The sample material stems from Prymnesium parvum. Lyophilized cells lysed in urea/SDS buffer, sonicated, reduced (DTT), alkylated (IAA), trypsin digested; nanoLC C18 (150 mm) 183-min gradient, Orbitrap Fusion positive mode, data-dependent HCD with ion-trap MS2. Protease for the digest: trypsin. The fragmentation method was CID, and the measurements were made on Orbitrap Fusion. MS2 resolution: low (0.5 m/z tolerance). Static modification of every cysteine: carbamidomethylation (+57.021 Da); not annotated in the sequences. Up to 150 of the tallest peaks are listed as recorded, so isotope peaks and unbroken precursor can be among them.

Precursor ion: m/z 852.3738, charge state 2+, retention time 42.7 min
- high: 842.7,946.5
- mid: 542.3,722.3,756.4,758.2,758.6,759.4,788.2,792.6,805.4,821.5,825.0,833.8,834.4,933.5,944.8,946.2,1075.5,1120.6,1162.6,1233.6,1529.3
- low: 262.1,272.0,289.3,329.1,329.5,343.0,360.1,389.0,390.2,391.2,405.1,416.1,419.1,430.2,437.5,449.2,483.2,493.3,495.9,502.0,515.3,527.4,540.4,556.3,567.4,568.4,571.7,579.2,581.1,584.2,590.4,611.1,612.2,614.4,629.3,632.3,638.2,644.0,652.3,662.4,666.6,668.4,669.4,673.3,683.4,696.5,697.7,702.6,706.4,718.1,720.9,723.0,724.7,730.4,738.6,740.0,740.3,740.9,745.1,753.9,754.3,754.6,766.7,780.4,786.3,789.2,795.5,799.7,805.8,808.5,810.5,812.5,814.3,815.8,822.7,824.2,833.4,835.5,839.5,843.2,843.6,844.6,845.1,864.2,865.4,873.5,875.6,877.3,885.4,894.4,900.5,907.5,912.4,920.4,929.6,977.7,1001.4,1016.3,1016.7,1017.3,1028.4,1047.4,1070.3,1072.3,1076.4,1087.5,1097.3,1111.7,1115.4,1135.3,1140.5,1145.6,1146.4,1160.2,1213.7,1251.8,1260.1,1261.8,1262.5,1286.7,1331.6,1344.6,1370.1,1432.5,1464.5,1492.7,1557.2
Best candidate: PAACAASEPGCLQTDR
Confidence: fairly confident, 90%
Formula: C67H110N22O26S2
Intensity explained: 22%
Bonds covered: 7 of 15
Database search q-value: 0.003
Organism: Prymnesium parvum
Precursor neutral mass: 1702.733 Da
Fragment annotation:
- 391.2: y3
- 542.3: b6
- 614.4: y5-H2O
- 629.3: b7
- 632.3: y5
- 740.3: b8-H2O
- 758.2: b8
- 792.6: y6
- 894.4: b10-H2O
- 912.4: b10
- 946.5: y8
- 1072.3: b11
- 1075.5: y9
- 1076.4: y9+i
- 1145.6: y10-NH3
- 1162.6: y10
- 1233.6: y11
- 1286.7: y12-H2O